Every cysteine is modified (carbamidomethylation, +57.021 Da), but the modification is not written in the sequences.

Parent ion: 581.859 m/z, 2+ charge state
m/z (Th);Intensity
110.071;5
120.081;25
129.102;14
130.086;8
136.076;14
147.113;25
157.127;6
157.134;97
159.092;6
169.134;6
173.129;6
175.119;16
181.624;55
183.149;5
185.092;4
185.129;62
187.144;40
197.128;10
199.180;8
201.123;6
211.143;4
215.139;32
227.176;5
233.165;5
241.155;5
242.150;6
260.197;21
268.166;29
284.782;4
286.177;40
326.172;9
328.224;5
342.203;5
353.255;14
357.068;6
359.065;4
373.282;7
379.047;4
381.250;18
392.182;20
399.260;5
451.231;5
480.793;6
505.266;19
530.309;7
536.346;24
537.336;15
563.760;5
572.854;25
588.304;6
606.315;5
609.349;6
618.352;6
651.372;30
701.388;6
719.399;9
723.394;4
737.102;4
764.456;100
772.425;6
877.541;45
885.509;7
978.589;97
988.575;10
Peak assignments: 147.113 = y_1 +K, 260.197 = y_2 +L, 373.282 = y_3 +L, 536.346 = y_4 +Y, 651.372 = y_5 +D, 764.456 = y_6 +L, 877.541 = y_7 +L, 978.589 = y_8 +T, 185.129 = b_2 +AL, 286.177 = b_3 +T, 399.260 = b_4 +L, 129.102 = y_1-H2O, 130.086 = y_1-NH3, 480.793 = y_8-H2O++, 537.336 = y_9-H2O++, 268.166 = b_3-H2O, 381.250 = b_4-H2O, 772.425 = b_7-H2O, 885.509 = b_8-H2O, 157.134 = a_2, 572.854 = precursor-H2O++, 187.144 = internal-LT-CO, 197.128 = internal-LT-H2O, 199.180 = internal-LL-CO, 215.139 = internal-LT, 227.176 = internal-LL, 328.224 = internal-LTL, 342.203 = internal-LLD, 392.182 = internal-LDY, 505.266 = internal-LLDY, 136.076 = immonium Y
Interpretation: ALTLLDYLLK, probability 0.50 / ALTLLDYLIK, probability 0.50
The sequence fits with Ile and with Leu.

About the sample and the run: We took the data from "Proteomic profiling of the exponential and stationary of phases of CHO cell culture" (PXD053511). The origin of the sample is Cricetulus griseus. Recorded for this sample: strain: CHO-K1GS (non-antibody producing); material: cell pellet; medium: CD FortiCHO with 4 mM L-glutamine; treatment: cycloheximide before harvest; dose: 100 µg/ml for 5 min; time: 96 h (exponential phase). Enzymatic digestion was performed using trypsin. For these measurements the instrument was Orbitrap Eclipse and fragmentation was done by HCD.